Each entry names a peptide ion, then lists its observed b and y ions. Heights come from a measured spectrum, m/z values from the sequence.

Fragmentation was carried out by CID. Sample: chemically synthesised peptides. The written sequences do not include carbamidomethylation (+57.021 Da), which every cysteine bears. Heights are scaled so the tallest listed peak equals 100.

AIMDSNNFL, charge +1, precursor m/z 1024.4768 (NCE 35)
316.169 1 b3+
431.196 4 b4+
507.256 2 y4+
518.228 2 b5+
594.288 5 y5+
632.271 6 b6+
709.315 15 y6+
746.314 22 b7+
840.356 28 y7+
893.382 100 b8+

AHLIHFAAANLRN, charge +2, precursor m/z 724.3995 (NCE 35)
209.103 2 b2+
322.187 37 b3+
435.271 15 b4+
507.267 4 y9++
516.289 4 y4+
523.780 2 b10++
563.809 2 y10++
572.330 20 b5+
587.326 9 y5+
620.352 18 y11++
658.363 100 y6+
688.881 16 y12++
719.399 2 b6+
729.400 8 y7+
790.436 12 b7+
861.473 8 b8+
876.469 41 y8+
932.510 2 b9+
1013.528 72 y9+
1126.612 36 y10+
1159.637 3 b11+
1239.696 12 y11+

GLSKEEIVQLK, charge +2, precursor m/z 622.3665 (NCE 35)
258.145 4 b3+
260.197 13 y2+
386.240 4 b4+
388.255 16 y3+
428.742 2 b8++
429.750 2 y7++
487.324 31 y4+
492.772 3 b9++
493.798 24 y8++
515.282 15 b5+
537.314 50 y9++
549.314 3 b10++
593.856 6 y10++
600.408 25 y5+
644.325 12 b6+
729.451 50 y6+
757.409 23 b7+
856.477 26 b8+
858.493 100 y7+
984.536 23 b9+
986.588 15 y8+
1073.620 16 y9+
1097.620 18 b10+

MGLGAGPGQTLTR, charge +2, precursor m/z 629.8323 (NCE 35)
189.069 2 b2+
276.167 6 y2+
302.153 8 b3+
359.175 6 b4+
386.719 2 y7++
389.251 6 y3+
415.230 5 y8++
430.212 23 b5+
450.749 4 y9++
479.259 13 y10++
487.233 13 b6+
490.298 13 y4+
535.801 21 y11++
564.312 10 y12++
584.286 3 b7+
618.357 8 y5+
675.378 5 y6+
769.366 6 b9+
772.431 67 y7+
829.453 100 y8+
870.414 3 b10+
900.490 22 y9+
957.511 38 y10+
983.498 3 b11+
1084.546 4 b12+
1127.617 2 y12+

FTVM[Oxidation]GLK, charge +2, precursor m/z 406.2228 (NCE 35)
147.113 4 y1+
249.123 38 b2+
260.197 2 y2+
282.165 3 y5++
317.218 8 y3+
332.689 6 y6++
348.192 3 b3+
464.254 22 y4+
495.227 9 b4+
552.249 3 b5+
563.322 100 y5+
664.370 21 y6+
665.333 12 b6+

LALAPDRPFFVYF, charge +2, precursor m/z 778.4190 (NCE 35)
298.213 5 b3+
329.150 30 y2+
369.250 13 b4+
428.218 3 y3+
564.814 6 b10++
575.286 4 y4+
594.298 8 y9++
614.348 55 b11++
629.816 7 y10++
686.358 11 y11++
695.880 100 b12++
721.877 4 y12++
722.355 2 y5+
737.430 8 b7+
819.408 5 y6+
975.509 2 y7+
981.552 8 b9+
1128.620 19 b10+
1187.588 47 y9+
1227.688 81 b11+
1258.625 7 y10+
1390.752 2 b12+

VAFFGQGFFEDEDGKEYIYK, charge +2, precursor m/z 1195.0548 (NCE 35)
423.260 14 y3+
465.250 4 b4+
522.271 5 b5+
586.324 30 y4+
650.330 12 b6+
707.351 8 b7+
715.366 20 y5+
768.349 3 y12++
837.875 25 b15++
841.883 4 y13++
843.461 8 y6+
854.420 13 b8+
870.394 12 y14++
900.483 100 y7+
902.397 29 b16++
934.423 11 y15++
962.934 13 y16++
983.928 12 b17++
1001.488 9 b9+
1015.509 29 y8+
1040.470 5 b18++
1122.002 3 b19++
1130.531 14 b10+
1144.552 51 y9+
1145.521 84 y19++
1245.557 17 b11+
1259.579 38 y10+
1374.600 8 b12+
1388.622 34 y11+
1489.627 16 b13+
1535.690 51 y12+
1546.649 3 b14+
1674.743 4 b15+
1682.758 14 y13+
1739.780 34 y14+
1803.786 8 b16+
1867.839 3 y15+
1924.860 8 y16+
1966.849 3 b17+

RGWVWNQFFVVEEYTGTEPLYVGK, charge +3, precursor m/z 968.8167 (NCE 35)
303.203 9 y3+
466.266 10 y4+
482.261 2 y9++
499.278 5 b4+
532.785 2 y10++
579.350 2 y5+
611.301 5 b9++
614.316 2 y11++
660.835 8 b10++
676.403 63 y6+
678.838 6 y12++
685.357 3 b5+
710.370 14 b11++
743.359 2 y13++
774.891 20 b12++
792.893 4 y14++
799.400 5 b6+
805.445 25 y7+
839.412 36 b13++
842.427 7 y15++
906.493 25 y8+
915.962 5 y16++
920.944 31 b14++
927.458 10 b7+
989.496 2 y17++
999.979 3 b16++
1050.502 30 b17++
1053.525 4 y18++
1064.562 20 y10+
1074.527 4 b8+
1110.547 3 y19++
1115.024 73 b18++
1163.550 2 b19++
1203.586 2 y20++
1220.092 24 b20++
1221.595 21 b9+
1227.626 10 y11+
1301.624 73 b21++
1320.664 14 b10+
1346.160 2 y22++
1351.158 100 b22++
1356.668 4 y12+
1374.671 1 y23++
1379.669 6 b23++
1419.732 10 b11+
1485.711 3 y13+
1548.775 3 b12+
1584.779 1 y14+
1677.817 2 b13+

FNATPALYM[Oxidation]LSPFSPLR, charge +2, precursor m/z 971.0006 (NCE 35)
333.156 3 b3+
385.256 10 y3+
434.203 11 b4+
472.288 10 y4+
602.293 2 b6+
619.356 2 y5+
670.358 1 y11++
705.876 3 y12++
715.377 6 b7+
716.409 100 y6+
754.403 100 y13++
803.441 47 y7+
804.926 31 y14++
840.445 5 y15++
878.441 6 b8+
916.525 16 y8+
1025.476 4 b9+
1063.560 25 y9+
1138.560 15 b10+
1225.592 28 b11+
1226.624 59 y10+
1339.708 13 y11+
1410.745 3 y12+
1469.713 6 b13+
1507.798 87 y13+
1556.745 7 b14+
1608.845 5 y14+
1679.883 2 y15+
1766.882 3 b16+

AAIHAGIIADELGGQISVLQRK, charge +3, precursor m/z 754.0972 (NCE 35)
232.634 1 b5++
261.145 2 b6++
303.214 2 y2+
322.216 2 y5++
365.732 2 y6++
374.229 3 b8++
393.224 8 b4+
422.274 2 y7++
431.272 3 y3+
464.262 12 b5+
467.261 1 b10++
514.814 4 y9++
521.283 5 b6+
531.783 2 b11++
543.325 5 y10++
544.357 10 y4+
599.867 5 y11++
616.835 2 b13++
634.367 9 b7+
643.425 5 y5+
645.346 2 b14++
664.388 14 y12++
709.375 5 b15++
721.902 8 y13++
730.457 22 y6+
747.451 2 b8+
757.420 1 y14++
765.917 1 b16++
813.962 26 y15++
818.488 3 b9+
843.541 9 y7+
858.968 3 b18++
870.504 10 y16++
899.015 98 y17++
933.515 6 b10+
934.534 100 y18++
971.600 3 y8+
1003.063 39 y19++
1028.621 4 y9+
1057.589 3 b21++
1059.605 4 y20++
1062.558 9 b11+
1085.643 10 y10+
1175.642 3 b12+
1198.727 2 y11+
1232.663 2 b13+
1417.743 1 b15+

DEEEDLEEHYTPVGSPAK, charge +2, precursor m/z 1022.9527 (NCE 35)
315.203 14 y3+
374.119 7 b3+
402.235 7 y4+
459.256 21 y5+
460.248 3 y9++
503.162 5 b4+
528.777 3 y10++
558.325 4 y6+
593.299 1 y11++
618.189 13 b5+
655.377 100 y7+
657.820 3 y12++
695.768 1 b11++
714.362 42 y13++
731.273 13 b6+
744.294 1 b12++
756.425 80 y8+
771.875 39 y14++
836.397 26 y15++
860.316 15 b7+
900.918 46 y16++
919.488 68 y9+
949.900 6 b17++
965.439 78 y17++
989.358 15 b8+
1056.547 82 y10+
1126.417 45 b9+
1185.590 68 y11+
1289.480 62 b10+
1314.632 45 y12+
1390.528 88 b11+
1427.717 20 y13+
1487.581 2 b12+
1542.743 9 y14+
1586.649 30 b13+
1643.671 9 b14+
1671.786 2 y15+
1730.703 21 b15+
1898.793 6 b17+

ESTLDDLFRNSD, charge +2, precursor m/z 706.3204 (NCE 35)
221.077 4 y2+
318.130 6 b3+
335.120 7 y3+
376.190 1 y6++
431.214 3 b4+
491.221 51 y4+
539.264 6 b9++
546.241 8 b5+
547.759 4 y9++
596.286 10 b10++
598.283 14 y10++
638.289 49 y5+
639.802 100 b11++
641.799 7 y11++
661.268 16 b6+
751.373 15 y6+
774.352 9 b7+
866.400 26 y7+
921.420 12 b8+
981.427 37 y8+
1077.521 24 b9+
1094.511 8 y9+
1191.564 8 b10+
1195.559 5 y10+

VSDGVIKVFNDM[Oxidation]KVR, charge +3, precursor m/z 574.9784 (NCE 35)
187.108 3 b2+
274.187 1 y2+
275.163 5 y4++
302.135 1 b3+
359.156 2 b4+
389.697 1 y6++
402.282 1 y3+
458.225 4 b5+
463.232 3 y7++
512.766 19 y8++
549.318 3 y4+
633.355 21 y10++
664.345 2 y5+
682.890 8 y11++
711.400 35 y12++
768.914 100 y13++
774.908 2 b14++
778.388 2 y6+
798.472 4 b8+
812.430 84 y14++
925.456 2 y7+
1024.524 2 y8+
1174.610 2 b11+